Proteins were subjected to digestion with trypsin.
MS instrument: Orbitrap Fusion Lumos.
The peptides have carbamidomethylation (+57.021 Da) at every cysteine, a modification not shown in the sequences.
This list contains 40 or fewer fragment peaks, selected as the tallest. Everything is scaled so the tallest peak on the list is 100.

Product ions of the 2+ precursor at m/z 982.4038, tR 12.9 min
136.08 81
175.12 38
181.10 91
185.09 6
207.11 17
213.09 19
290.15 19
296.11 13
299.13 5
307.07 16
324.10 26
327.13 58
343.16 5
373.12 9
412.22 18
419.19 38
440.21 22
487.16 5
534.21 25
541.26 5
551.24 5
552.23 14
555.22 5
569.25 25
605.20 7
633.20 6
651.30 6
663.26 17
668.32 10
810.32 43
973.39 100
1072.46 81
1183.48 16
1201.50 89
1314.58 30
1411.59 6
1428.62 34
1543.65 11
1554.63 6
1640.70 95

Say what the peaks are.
{"175.12": "y1 +R", "290.15": "y2 +D", "419.19": "y3 +E", "534.21": "y4 +D", "663.26": "y5 +E", "810.32": "y6 +F", "973.39": "y7 +Y", "1072.46": "y8 +V", "1201.50": "y9 +E", "1314.58": "y10 +L", "1428.62": "y11 +N", "1543.65": "y12 +D", "1640.70": "y13 +P", "324.10": "b2 +YC", "1183.48": "y9-H2O", "1411.59": "y11-NH3", "633.20": "b5-NH3", "296.11": "a2", "185.09": "int. PD-CO", "213.09": "int. PD", "327.13": "int. PDN", "343.16": "int. DNL", "373.12": "int. CPD", "440.21": "int. PDNL", "487.16": "int. CPDN", "569.25": "int. PDNLE", "668.32": "int. PDNLEV", "136.08": "immonium Y"}

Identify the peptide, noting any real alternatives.
YCPDNLEVYFEDEDR [99%]

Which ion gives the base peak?
The m/z 973.39 peak is y7, meaning the last 7 residues (YFEDEDR), charge 1+.

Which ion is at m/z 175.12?
The peak at m/z 175.12 comes from y1, that is, the last residue (R), charge 1+.